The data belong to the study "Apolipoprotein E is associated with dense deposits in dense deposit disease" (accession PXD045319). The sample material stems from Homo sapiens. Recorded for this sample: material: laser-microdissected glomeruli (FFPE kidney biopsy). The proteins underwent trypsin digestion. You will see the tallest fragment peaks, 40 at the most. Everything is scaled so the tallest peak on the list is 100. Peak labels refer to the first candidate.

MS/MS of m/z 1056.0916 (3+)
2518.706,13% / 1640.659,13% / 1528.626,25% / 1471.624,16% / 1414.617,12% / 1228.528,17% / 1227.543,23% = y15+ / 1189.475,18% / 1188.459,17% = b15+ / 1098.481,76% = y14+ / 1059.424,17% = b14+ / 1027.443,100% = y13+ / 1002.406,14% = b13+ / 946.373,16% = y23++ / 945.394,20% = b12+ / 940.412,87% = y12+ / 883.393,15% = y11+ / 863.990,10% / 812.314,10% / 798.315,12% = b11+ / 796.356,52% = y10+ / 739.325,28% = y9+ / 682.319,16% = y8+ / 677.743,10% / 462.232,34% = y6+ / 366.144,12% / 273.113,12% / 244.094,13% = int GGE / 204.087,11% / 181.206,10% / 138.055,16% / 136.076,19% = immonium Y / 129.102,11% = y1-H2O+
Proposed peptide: GSGGSHGGGSGFGGESGGSYGGGEEASGSGGGYGGGSGK [0.90]
Elemental formula: C125H180N42O56 | Theoretical neutral mass: 3165.2528 Da | Share of listed intensity explained: 74% | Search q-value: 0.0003 | Source protein: Keratin, type I cytoskeletal 9 (KRT9, P35527) | Location: 581-619 | Protein's organism: Homo sapiens | Peptide ends: one end was not made by the enzyme